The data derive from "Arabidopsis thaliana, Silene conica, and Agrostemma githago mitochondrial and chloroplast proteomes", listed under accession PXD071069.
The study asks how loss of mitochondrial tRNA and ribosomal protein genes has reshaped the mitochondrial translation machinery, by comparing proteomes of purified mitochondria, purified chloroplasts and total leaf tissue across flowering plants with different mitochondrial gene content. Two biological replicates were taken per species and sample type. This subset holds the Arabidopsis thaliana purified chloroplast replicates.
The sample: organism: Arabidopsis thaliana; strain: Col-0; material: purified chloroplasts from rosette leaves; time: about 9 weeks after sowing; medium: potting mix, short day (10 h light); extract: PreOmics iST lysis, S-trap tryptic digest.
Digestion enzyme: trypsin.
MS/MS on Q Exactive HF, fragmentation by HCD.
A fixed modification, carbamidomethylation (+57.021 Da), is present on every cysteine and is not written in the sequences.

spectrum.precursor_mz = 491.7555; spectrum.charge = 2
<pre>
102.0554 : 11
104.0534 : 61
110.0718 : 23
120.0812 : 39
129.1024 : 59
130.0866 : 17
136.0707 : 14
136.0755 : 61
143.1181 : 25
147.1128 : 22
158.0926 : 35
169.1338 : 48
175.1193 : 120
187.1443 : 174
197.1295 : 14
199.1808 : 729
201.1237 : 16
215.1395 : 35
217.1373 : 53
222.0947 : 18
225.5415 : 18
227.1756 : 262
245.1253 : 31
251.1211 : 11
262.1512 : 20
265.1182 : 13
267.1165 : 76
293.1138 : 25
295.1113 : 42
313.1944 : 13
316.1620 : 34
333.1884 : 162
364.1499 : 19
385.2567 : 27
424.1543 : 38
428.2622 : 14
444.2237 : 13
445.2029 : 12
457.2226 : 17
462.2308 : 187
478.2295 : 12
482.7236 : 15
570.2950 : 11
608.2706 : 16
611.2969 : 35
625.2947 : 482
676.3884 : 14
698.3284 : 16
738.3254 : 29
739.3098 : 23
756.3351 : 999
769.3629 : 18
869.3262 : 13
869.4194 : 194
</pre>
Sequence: LLMYEASR, probability 99%
Molecular formula: C43H71N11O13S; Calculated mass: 981.4954 Da; Error: +1.1 ppm; Share of listed intensity explained: 82%; Bonds covered: 7 of 7
Ion assignments: 175.1193 = y1 +R; 262.1512 = y2 +S; 333.1884 = y3 +A; 462.2308 = y4 +E; 625.2947 = y5 +Y; 756.3351 = y6 +M; 869.4194 = y7 +L; 227.1756 = b2 +LL; 158.0926 = y1-17; 245.1253 = y2-17; 316.1620 = y3-17; 444.2237 = y4-18; 445.2029 = y4-17; 608.2706 = y5-17; 738.3254 = y6-18; 739.3098 = y6-17; 199.1808 = a2; 265.1182 = int YE-28; 267.1165 = int MY-28; 293.1138 = int YE; 295.1113 = int MY; 364.1499 = int YEA; 424.1543 = int MYE; 102.0554 = imm. E; 104.0534 = imm. M; 136.0755 = imm. Y